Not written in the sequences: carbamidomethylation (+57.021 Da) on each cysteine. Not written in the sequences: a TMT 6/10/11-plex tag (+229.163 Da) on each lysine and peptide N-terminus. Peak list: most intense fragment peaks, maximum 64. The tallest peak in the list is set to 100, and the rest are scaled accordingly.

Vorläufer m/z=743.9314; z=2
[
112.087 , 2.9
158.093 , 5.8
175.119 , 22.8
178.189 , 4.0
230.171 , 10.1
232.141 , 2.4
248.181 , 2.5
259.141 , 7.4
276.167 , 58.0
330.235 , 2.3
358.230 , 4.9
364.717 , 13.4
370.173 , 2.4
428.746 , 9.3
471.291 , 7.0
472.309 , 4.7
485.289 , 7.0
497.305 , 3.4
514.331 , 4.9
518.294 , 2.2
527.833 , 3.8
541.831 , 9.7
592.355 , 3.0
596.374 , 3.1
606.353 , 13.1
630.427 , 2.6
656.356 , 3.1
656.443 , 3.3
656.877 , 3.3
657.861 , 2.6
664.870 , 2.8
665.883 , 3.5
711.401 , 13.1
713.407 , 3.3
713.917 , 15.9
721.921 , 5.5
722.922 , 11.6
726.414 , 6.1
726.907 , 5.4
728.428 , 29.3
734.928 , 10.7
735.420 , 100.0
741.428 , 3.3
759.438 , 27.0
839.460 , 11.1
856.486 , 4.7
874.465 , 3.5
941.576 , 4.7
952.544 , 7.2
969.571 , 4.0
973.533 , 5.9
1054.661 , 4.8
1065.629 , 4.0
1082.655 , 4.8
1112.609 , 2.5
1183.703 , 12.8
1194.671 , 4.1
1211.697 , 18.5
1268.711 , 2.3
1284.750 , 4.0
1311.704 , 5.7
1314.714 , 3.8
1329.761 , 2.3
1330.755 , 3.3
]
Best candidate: QRVDQILETR - almost certain
PTMs: only the fixed ones
Mass error: +1.1 ppm
Share of listed intensity explained: 77%
Protein match: Integrin alpha-7 (ITGA7, Q13683)
Protein positions: 148-157
Protein's organism: Homo sapiens
Neutral mass: 1485.848 Da
What each peak is: 735.420 precursor-NH3^2 | 276.167 y2 | 728.428 b4 | 759.438 y6 | 175.119 y1 | 1211.697 b8 | 606.353 b8^2 | 711.401 b4-NH3 | 1183.703 a8 | 839.460 b5-NH3 | 734.928 precursor-H2O^2 | 230.171 tag ion | 541.831 b7^2 | 428.746 b5^2 | 259.141 y2-NH3 | 952.544 b6-NH3 | 485.289 b6^2 | 973.533 y8 | 158.093 y1-NH3 | 514.331 b2 | 358.230 b1 | 1054.661 a7 | 1082.655 b7 | 856.486 b5 | 941.576 a6 | 1194.671 b8-NH3 | 1065.629 b7-NH3 | 969.571 b6 | 874.465 y7 | 497.305 b2-NH3 | 741.428 y6-H2O | 656.877 b9^2 | 596.374 b3-NH3 | 112.087 immonium R-NH3 | 1112.609 y9-NH3 | 330.235 a1 | 518.294 y4

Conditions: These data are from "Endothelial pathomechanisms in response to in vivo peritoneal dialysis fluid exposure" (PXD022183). This sample is of Homo sapiens origin. For digestion, trypsin was used. The mass spectrometer used was Q Exactive, with HCD as the fragmentation method.